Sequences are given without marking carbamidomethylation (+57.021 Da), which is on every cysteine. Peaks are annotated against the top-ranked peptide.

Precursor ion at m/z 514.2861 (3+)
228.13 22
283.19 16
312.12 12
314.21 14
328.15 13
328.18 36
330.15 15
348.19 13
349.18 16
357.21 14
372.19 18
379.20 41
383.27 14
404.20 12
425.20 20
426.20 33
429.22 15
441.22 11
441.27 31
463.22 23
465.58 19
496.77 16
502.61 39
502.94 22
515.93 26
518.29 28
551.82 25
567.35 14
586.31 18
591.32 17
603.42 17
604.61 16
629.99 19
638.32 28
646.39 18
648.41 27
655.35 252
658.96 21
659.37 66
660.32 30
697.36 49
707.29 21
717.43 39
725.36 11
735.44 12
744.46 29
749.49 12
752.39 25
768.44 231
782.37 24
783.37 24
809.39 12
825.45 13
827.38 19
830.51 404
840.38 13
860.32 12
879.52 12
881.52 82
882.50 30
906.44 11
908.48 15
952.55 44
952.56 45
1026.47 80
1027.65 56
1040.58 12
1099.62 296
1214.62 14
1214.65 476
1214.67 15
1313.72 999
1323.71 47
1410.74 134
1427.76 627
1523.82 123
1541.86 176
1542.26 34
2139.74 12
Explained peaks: 1313.72 is y10 | 1427.76 is y11 | 1214.65 is y9 | 1099.62 is y8 | 655.35 is y4 | 768.44 is y5 | 1410.74 is y11-NH3 | 881.52 is y6 | 952.56 is y7 | 328.18 is y4(2+) | 441.27 is y6(2+) | 518.29 is y3 | 638.32 is y4-NH3 | 228.13 is b2 | 425.20 is b4-NH3
Putative IDs:
  LNVDFALIHK(+86.04)ER [0.90]
Modified residues: hydroxyisobutyrylation on K10
Calculated mass: 1539.8409 Da
Mass error: -2.9 ppm
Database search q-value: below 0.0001
Neutral mass: 1539.836 Da
Residues whose order the peaks leave open: K10-R12

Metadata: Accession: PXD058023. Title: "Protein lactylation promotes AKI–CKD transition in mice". The sample derives from Mus musculus. The sample: material: kidney. Proteolysis: trypsin. Instrument = timsTOF Pro. Where isotope peaks gave a fragment's charge, it was converted to its singly charged m/z.